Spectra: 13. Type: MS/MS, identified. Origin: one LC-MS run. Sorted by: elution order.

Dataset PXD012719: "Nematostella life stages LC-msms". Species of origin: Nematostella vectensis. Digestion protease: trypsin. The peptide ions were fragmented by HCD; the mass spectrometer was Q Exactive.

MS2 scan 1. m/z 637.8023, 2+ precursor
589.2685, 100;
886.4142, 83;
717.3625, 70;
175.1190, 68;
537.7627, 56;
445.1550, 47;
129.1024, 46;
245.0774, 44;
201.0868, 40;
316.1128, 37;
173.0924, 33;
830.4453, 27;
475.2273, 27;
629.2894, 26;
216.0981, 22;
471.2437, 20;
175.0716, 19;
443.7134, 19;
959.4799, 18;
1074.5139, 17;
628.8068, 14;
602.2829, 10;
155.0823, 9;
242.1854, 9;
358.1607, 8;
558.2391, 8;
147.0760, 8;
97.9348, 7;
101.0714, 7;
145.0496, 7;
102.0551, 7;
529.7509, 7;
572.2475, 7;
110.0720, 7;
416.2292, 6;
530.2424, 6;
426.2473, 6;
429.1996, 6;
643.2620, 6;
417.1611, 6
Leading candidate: AEDELKNANDR, 99%
Calculated mass: 1273.5899 Da
Bond coverage: 8 of 10
Observed mass: 1273.590 Da
Labelled peaks: 102.0551: E immonium, 173.0924: a2, 175.1190: y1, 201.0868: b2, 242.1854: int(LK), 245.0774: int(ED), 316.1128: b3, 358.1607: int(DEL), 417.1611: a4, 445.1550: b4, 471.2437: y8-H2O^2+, 475.2273: y4, 530.2424: a5, 537.7627: y9^2+, 558.2391: b5, 572.2475: y5-NH3, 589.2685: y5, 602.2829: y10^2+, 629.2894: p-NH3^2+, 717.3625: y6, 830.4453: y7, 959.4799: y8, 1074.5139: y9

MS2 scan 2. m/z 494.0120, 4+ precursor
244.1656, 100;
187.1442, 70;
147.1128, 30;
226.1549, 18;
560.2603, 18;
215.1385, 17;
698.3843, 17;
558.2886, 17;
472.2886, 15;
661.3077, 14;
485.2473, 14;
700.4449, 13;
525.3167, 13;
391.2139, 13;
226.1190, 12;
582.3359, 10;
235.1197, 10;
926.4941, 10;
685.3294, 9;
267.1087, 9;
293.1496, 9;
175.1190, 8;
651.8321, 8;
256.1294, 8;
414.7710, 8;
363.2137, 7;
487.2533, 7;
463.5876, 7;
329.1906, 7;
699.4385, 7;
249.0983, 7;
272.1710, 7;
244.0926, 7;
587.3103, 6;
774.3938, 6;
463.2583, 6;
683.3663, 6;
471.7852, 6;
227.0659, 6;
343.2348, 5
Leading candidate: TIEHGFPHKPSALAQDPK, 90%
Calculated mass: 1972.0167 Da
Bond coverage: 8 of 17
Observed mass: 1972.019 Da
Labelled peaks: 147.1128: y1, 187.1442: a2, 215.1385: b2, 226.1549: y2-H2O, 235.1197: int(PH), 244.0926: int(QD), 244.1656: y2, 249.0983: int(EH-H2O), 256.1294: int(PSA), 267.1087: int(EH), 363.2137: int(PHK), 487.2533: y4, 558.2886: y5, 651.8321: b12^2+, 685.3294: b6, 926.4941: y9

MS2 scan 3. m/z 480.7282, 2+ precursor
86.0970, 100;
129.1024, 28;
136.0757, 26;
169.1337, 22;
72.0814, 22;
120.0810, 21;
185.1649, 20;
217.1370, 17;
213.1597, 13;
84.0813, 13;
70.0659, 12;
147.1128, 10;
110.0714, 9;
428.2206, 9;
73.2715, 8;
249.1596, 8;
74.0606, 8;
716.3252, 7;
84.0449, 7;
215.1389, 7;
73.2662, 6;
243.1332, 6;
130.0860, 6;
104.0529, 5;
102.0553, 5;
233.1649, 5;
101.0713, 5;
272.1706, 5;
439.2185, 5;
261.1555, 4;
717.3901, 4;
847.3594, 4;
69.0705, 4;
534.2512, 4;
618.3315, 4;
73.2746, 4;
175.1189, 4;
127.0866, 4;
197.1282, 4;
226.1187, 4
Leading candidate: IMNYYEK, 95%
Calculated mass: 959.4423 Da
Bond coverage: 4 of 6
Observed mass: 959.442 Da
Labelled peaks: 84.0449: E-H2O immonium, 84.0813: K-NH3 immonium, 86.0970: L/I immonium, 102.0553: E immonium, 104.0529: M immonium, 129.1024: y1-H2O, 130.0860: y1-NH3, 136.0757: Y immonium, 147.1128: y1, 217.1370: a2, 439.2185: y3, 716.3252: y5, 847.3594: y6

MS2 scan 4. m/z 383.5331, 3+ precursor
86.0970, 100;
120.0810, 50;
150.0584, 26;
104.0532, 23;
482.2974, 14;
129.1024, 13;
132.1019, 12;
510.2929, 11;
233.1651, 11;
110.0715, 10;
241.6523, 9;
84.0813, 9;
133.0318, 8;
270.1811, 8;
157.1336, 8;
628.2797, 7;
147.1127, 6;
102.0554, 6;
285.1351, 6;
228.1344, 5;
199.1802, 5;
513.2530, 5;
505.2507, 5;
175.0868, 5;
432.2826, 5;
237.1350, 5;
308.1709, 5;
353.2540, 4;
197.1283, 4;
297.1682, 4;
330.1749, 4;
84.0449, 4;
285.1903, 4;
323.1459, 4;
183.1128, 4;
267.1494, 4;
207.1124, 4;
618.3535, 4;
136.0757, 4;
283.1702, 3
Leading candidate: LFFIDHNSR, 90%
Calculated mass: 1147.5774 Da
Bond coverage: 2 of 8
Observed mass: 1147.577 Da
Labelled peaks: 86.0970: L/I immonium, 110.0715: H immonium, 120.0810: F immonium, 233.1651: a2, 513.2530: y4, 628.2797: y5

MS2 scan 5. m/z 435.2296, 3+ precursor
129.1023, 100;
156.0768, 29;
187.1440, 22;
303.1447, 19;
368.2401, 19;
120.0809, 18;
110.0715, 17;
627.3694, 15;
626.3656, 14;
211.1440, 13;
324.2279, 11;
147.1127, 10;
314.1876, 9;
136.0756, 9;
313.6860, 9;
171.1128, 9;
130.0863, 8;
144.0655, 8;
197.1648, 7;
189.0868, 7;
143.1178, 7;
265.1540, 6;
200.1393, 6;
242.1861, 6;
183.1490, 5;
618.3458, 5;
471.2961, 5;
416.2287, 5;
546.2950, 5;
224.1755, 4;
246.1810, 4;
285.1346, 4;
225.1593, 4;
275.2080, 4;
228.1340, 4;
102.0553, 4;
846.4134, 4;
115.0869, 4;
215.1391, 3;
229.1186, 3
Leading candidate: DTINEILDDKK, 90%
Calculated mass: 1302.6667 Da
Bond coverage: 3 of 10
Observed mass: 1302.667 Da
Labelled peaks: 102.0553: E immonium, 129.1023: y1-H2O, 130.0863: y1-NH3, 147.1127: y1, 189.0868: a2, 275.2080: y2, 618.3458: y5

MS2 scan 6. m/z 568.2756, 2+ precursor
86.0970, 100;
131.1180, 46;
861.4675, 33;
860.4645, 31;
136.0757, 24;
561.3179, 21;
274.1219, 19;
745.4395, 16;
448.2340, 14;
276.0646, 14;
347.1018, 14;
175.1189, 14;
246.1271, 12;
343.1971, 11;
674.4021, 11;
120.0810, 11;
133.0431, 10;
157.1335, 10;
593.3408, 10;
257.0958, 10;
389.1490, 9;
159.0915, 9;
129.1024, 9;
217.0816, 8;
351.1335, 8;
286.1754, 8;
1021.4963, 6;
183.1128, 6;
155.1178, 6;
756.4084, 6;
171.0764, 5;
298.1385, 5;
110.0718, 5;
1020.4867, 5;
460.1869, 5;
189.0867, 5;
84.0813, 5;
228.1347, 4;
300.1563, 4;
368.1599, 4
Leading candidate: TDYYTVFAR, 90%
Calculated mass: 1134.5346 Da
Bond coverage: 4 of 8
Observed mass: 1134.537 Da
Labelled peaks: 120.0810: F immonium, 136.0757: Y immonium, 175.1189: y1, 189.0867: a2, 217.0816: b2, 593.3408: y5, 756.4084: y6

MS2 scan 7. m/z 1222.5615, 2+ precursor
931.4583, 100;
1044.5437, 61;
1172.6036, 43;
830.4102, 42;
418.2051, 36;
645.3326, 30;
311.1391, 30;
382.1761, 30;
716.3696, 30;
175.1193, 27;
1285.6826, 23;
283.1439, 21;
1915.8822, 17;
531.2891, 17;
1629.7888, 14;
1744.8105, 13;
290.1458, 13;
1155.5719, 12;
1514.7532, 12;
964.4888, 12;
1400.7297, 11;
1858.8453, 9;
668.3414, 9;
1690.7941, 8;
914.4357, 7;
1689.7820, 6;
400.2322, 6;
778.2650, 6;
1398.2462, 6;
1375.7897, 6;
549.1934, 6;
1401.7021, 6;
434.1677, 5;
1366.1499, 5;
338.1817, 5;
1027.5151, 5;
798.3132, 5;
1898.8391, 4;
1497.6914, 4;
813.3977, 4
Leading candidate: FYAFGNDDNDLQITNANIQDR, 99%
Calculated mass: 2443.1040 Da
Bond coverage: 18 of 20
Observed mass: 2443.108 Da
Labelled peaks: 175.1193: y1, 283.1439: a2, 290.1458: y2, 311.1391: b2, 382.1761: b3, 418.2051: y3, 434.1677: int(FGND), 531.2891: y4, 645.3326: y5, 716.3696: y6, 798.3132: b7-NH3, 830.4102: y7, 914.4357: y8-NH3, 931.4583: y8, 1027.5151: y9-NH3, 1044.5437: y9, 1155.5719: y10-NH3, 1172.6036: y10, 1285.6826: y11, 1514.7532: y13, 1629.7888: y14, 1744.8105: y15, 1858.8453: y16, 1898.8391: y17-NH3, 1915.8822: y17

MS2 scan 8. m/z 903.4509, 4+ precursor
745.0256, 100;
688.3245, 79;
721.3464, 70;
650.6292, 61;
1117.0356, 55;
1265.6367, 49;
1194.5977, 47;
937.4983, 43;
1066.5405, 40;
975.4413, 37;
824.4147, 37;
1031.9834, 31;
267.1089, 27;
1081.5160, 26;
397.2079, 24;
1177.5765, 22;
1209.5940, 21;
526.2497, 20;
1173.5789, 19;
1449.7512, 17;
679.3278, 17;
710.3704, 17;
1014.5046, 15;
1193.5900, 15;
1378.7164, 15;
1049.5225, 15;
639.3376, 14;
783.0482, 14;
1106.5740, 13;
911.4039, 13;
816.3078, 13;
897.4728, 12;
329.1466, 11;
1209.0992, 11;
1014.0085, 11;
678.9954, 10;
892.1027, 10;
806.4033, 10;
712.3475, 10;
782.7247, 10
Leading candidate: HEAFESDLAAHQDRVDQIVAIAQELNALEYSK, 99%
Calculated mass: 3609.7700 Da
Bond coverage: 16 of 31
Observed mass: 3609.774 Da
Labelled peaks: 267.1089: b2, 329.1466: int(AQE), 397.2079: y3, 526.2497: y4, 639.3376: y5, 650.6292: b17^3+, 688.3245: b18^3+, 710.3704: y6, 721.3464: b19^3+, 745.0256: b20^3+, 782.7247: b21^3+, 806.4033: b22^3+, 816.3078: b7, 824.4147: y7, 892.1027: b24^3+, 911.4039: b16^2+, 937.4983: y8, 975.4413: b17^2+, 1031.9834: b18^2+, 1049.5225: y9-NH3, 1066.5405: y9, 1081.5160: b19^2+, 1117.0356: b20^2+, 1173.5789: b21^2+, 1177.5765: y10-NH3, 1194.5977: y10, 1209.0992: b22^2+, 1209.5940: b22^2+ iso1, 1265.6367: y11, 1378.7164: y12, 1449.7512: y13

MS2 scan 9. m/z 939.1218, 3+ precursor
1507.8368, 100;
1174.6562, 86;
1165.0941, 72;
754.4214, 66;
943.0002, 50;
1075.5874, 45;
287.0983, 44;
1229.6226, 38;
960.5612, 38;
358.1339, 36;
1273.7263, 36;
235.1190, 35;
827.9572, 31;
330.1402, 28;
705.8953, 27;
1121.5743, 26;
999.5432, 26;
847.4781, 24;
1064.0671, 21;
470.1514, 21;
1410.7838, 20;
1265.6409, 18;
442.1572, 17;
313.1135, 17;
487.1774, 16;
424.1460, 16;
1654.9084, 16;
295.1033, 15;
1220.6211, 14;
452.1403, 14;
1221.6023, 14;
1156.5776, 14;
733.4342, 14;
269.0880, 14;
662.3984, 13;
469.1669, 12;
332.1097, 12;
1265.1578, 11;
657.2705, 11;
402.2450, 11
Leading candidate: GDNAESDEITEFPHVVDLNAFLNIR, 99%
Calculated mass: 2814.3461 Da
Bond coverage: 18 of 24
Observed mass: 2814.344 Da
Labelled peaks: 235.1190: int(PH), 269.0880: b3-H2O, 287.0983: b3, 330.1402: a4, 332.1097: int(ESD), 358.1339: b4, 402.2450: y3, 469.1669: b5-H2O, 470.1514: b5-NH3, 487.1774: b5, 662.3984: y5, 705.8953: y12^2+, 733.4342: y6, 754.4214: y13^2+, 827.9572: y14^2+, 847.4781: y7, 943.0002: y16^2+, 960.5612: y8, 999.5432: y17^2+, 1064.0671: y18^2+, 1075.5874: y9, 1121.5743: y19^2+, 1156.5776: y20-NH3^2+, 1165.0941: y20^2+, 1174.6562: y10, 1229.6226: y21^2+, 1273.7263: y11, 1410.7838: y12, 1507.8368: y13, 1654.9084: y14

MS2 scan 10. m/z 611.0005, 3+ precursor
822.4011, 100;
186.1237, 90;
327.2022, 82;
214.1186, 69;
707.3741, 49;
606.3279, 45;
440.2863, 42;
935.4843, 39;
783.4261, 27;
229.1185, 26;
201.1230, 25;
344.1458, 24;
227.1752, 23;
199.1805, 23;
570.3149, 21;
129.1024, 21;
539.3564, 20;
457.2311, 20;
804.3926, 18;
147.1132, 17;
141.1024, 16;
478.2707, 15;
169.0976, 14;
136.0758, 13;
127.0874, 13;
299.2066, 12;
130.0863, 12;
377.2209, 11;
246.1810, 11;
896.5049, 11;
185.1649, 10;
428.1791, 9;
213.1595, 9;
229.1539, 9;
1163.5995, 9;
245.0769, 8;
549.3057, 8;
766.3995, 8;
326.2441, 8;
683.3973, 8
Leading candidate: NVLIVEDIIDTGATMVK, 99%
Calculated mass: 1829.9809 Da
Bond coverage: 15 of 16
Observed mass: 1829.980 Da
Labelled peaks: 129.1024: y1-H2O, 130.0863: y1-NH3, 147.1132: y1, 185.1649: int(VL-CO), 186.1237: a2, 199.1805: int(LI-CO), 201.1230: int(VE-CO), 213.1595: int(VL), 214.1186: b2, 227.1752: int(LI), 229.1185: int(VE), 229.1539: y2-NH3, 245.0769: int(ED), 246.1810: y2, 299.2066: a3, 326.2441: int(VLI), 327.2022: b3, 344.1458: int(VED), 377.2209: y3, 440.2863: b4, 457.2311: int(IVED), 478.2707: y4, 539.3564: b5, 549.3057: y5, 606.3279: y6, 707.3741: y7, 766.3995: b7-NH3, 783.4261: b7, 804.3926: y8-H2O, 822.4011: y8, 896.5049: b8, 935.4843: y9, 1163.5995: y11

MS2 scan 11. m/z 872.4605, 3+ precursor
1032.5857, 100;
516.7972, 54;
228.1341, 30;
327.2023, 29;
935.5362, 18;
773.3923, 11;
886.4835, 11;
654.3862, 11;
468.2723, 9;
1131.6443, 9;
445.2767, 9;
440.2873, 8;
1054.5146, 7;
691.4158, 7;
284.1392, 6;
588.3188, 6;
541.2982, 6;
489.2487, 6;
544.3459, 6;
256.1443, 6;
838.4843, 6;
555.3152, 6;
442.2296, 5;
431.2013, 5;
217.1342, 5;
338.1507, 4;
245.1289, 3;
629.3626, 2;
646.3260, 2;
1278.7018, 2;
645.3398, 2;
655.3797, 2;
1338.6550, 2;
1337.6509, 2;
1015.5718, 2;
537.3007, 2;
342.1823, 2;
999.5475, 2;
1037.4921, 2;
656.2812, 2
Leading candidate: INVIDVNDNGPWFVPPFFVGQIK, 99%
Calculated mass: 2614.3584 Da
Bond coverage: 13 of 22
Observed mass: 2614.360 Da
Labelled peaks: 217.1342: int(PF-CO), 228.1341: b2, 245.1289: int(PF), 256.1443: int(PW-CO), 284.1392: int(PW), 327.2023: b3, 342.1823: int(PPF), 440.2873: b4, 442.2296: int(NVID), 445.2767: y4, 468.2723: y8^2+, 489.2487: int(PPFF), 516.7972: y9^2+, 537.3007: b5-H2O, 544.3459: y5, 555.3152: b5, 588.3188: int(PPFFV), 645.3398: int(PPFFVG), 654.3862: b6, 691.4158: y6, 838.4843: y7, 935.5362: y8, 1015.5718: y9-NH3, 1032.5857: y9, 1037.4921: b10-NH3, 1054.5146: b10, 1337.6509: b12, 1338.6550: b12 iso1

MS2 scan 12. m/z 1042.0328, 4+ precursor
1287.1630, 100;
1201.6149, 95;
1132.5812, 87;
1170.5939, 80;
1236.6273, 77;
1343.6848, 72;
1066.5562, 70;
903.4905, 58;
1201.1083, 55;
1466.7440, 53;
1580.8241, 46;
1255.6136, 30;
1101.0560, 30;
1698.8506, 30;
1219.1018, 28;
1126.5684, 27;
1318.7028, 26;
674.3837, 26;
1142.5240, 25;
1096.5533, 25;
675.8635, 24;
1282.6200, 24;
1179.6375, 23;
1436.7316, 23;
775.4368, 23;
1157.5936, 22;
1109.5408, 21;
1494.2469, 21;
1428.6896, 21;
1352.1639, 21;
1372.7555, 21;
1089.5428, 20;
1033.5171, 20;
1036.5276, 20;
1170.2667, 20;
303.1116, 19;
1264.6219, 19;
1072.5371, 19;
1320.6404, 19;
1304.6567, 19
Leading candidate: VAFDKITQYLNGELTASLEDYTLLEQLNNLTTDKYK, 90%
Calculated mass: 4164.1154 Da
Bond coverage: 16 of 35
Observed mass: 4164.102 Da
Labelled peaks: 674.3837: b6, 675.8635: b12^2+, 775.4368: b7, 903.4905: b8, 1036.5276: y17^2+, 1066.5562: b9, 1096.5533: y9, 1101.0560: y18^2+, 1157.5936: y19^2+, 1179.6375: b10, 1201.1083: y20^2+, 1201.6149: y20^2+ iso1, 1236.6273: y21^2+, 1287.1630: y22^2+, 1343.6848: y23^2+, 1436.7316: y25^2+, 1466.7440: y12

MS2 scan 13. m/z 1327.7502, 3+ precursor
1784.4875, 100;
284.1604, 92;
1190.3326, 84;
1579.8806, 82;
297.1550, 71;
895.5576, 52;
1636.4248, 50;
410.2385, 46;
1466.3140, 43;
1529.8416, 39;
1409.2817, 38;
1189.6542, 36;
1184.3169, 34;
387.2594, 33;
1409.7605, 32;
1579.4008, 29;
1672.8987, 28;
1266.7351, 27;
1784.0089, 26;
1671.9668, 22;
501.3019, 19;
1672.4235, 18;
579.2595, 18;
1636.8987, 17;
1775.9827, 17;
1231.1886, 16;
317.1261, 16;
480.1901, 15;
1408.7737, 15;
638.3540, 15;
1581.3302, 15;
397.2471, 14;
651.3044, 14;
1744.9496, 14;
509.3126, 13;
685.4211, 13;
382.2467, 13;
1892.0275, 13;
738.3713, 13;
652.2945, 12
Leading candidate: ITSLPQAIVELQNLETLILFNNHIEELPIALGSLPK, 90%
Calculated mass: 3980.2238 Da
Bond coverage: 11 of 35
Observed mass: 3980.229 Da
Labelled peaks: 284.1604: b3-H2O, 297.1550: int(PQA), 397.2471: b4-H2O, 410.2385: int(LPQA), 501.3019: y5, 638.3540: int(PQAIVE), 685.4211: y7, 895.5576: y9, 1231.1886: y22^2+, 1266.7351: y12, 1408.7737: y25^2+, 1409.2817: y25^2+ iso1, 1529.8416: y27^2+, 1579.4008: y28^2+, 1744.9496: y16, 1784.0089: y32^2+, 1892.0275: y17